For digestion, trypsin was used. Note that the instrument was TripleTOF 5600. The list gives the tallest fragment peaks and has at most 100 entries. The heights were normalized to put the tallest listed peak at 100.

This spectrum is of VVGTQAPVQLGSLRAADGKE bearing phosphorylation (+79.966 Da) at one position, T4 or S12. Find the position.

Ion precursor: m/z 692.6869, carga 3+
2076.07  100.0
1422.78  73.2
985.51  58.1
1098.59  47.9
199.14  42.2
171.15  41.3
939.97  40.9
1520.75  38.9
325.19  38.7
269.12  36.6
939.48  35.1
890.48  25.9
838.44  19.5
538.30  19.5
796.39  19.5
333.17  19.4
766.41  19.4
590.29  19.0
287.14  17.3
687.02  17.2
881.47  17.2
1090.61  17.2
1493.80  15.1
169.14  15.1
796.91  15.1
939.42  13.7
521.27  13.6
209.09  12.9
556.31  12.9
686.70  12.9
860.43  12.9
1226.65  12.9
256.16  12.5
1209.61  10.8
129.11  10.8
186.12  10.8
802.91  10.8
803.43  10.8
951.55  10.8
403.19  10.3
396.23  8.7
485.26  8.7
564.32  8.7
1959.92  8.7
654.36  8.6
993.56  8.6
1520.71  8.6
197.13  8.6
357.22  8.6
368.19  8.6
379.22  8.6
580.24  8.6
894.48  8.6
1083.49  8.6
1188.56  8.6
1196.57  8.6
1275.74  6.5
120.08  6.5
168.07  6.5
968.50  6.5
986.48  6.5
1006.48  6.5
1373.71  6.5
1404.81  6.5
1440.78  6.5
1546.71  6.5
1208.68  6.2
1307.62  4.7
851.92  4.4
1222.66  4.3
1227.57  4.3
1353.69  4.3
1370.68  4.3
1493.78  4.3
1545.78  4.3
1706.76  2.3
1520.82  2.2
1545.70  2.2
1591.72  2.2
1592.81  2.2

The ions b6 at 556.31, y15++ at 796.39 and y14 at 1520.75 fit S12 and not T4. site: S12 | peptide: VVGTQAPVQLGS[Phospho]LRAADGKE.

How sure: confident
Assigned peaks:
1422.78  y14-H3PO4
985.51  y10-H3PO4
1098.59  y11-H3PO4
199.14  b2
171.15  a2
1520.75  y14
325.19  int(PVQ)
890.48  y18-H3PO4++
538.30  b6-H2O
796.39  y15++
333.17  y3
590.29  y6
687.02  precursor-NH3+++
1493.80  y15-H3PO4
556.31  b6
860.43  y16++
1226.65  y12-H3PO4
256.16  b3
186.12  int(GK)
396.23  int(QAPV)
485.26  b5
1959.92  y19-NH3
993.56  b10
357.22  b4
1083.49  y10
1196.57  y11
1307.62  y12-NH3
851.92  y16-NH3++